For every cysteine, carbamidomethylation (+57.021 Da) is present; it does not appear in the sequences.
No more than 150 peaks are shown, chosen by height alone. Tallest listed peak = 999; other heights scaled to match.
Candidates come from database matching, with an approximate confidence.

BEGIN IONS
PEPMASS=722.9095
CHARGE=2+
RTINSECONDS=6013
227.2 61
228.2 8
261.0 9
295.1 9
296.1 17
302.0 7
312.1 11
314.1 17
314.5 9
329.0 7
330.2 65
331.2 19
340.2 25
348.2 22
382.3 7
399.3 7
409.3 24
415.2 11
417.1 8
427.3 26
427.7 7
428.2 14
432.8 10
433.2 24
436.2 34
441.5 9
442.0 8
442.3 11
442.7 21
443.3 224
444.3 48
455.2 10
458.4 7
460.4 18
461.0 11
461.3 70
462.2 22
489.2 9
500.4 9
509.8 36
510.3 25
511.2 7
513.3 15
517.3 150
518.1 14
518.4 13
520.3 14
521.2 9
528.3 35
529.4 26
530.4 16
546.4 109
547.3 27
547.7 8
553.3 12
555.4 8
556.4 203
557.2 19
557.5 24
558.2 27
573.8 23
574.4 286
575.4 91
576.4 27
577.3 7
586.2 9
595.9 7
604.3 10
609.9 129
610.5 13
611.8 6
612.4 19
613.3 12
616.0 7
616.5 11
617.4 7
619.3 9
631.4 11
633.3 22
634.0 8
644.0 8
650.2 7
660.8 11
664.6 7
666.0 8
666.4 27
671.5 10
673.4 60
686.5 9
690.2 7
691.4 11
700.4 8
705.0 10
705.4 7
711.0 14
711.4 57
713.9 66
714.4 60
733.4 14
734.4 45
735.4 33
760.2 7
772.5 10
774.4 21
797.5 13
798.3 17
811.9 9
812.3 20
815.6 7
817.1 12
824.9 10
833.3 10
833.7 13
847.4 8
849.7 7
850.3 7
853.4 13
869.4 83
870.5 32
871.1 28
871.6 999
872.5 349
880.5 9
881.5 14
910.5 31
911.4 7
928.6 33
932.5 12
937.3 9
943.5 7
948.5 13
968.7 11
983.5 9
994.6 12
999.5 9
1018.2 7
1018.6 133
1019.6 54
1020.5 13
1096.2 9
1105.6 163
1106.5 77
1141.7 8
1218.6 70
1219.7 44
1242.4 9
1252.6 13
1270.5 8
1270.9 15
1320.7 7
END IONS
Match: LLLSFPTGVGEGVR
Probability: 0.99
Theoretical neutral mass: 1443.8086 Da
Share of listed intensity explained: 66%
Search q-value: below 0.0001
Protein: Uncharacterized protein (AB1Y20_010063, A0AB34K7U1)
Residues: 156-169
Species: Prymnesium parvum
Ion assignments:
m/z 871.6: y9
m/z 872.5: y9 iso1
m/z 574.4: b5
m/z 443.3: y4-NH3
m/z 556.4: b5-H2O
m/z 1105.6: y11
m/z 517.3: y5
m/z 1018.6: y10
m/z 609.9: y12^2
m/z 546.4: a5
m/z 575.4: b5 iso1
m/z 1106.5: y11 iso1
m/z 1218.6: y12
m/z 713.9: p-H2O^2
m/z 227.2: b2
m/z 673.4: y7
m/z 1019.6: y10 iso1
m/z 444.3: y4-NH3 iso1
m/z 1219.7: y12 iso1
m/z 509.8: y10^2
m/z 928.6: b9
m/z 910.5: b9-H2O
m/z 666.4: y13^2
m/z 427.3: b4
m/z 340.2: b3
m/z 409.3: b4-H2O
m/z 774.4: y8
m/z 911.4: b9-H2O iso1

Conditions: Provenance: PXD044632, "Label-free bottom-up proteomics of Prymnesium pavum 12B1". The sample originates from Prymnesium parvum. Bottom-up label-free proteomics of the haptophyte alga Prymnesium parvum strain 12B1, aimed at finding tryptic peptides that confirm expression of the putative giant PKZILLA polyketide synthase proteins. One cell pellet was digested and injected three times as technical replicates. Recorded for this sample: strain: 12B1; material: lyophilized cell pellet; extract: tryptic peptides (urea/SDS lysate). Proteins were proteolysed with trypsin. MS/MS on Orbitrap Fusion, fragmentation by CID. Fragment masses are of low resolution, good to about 0.5 m/z.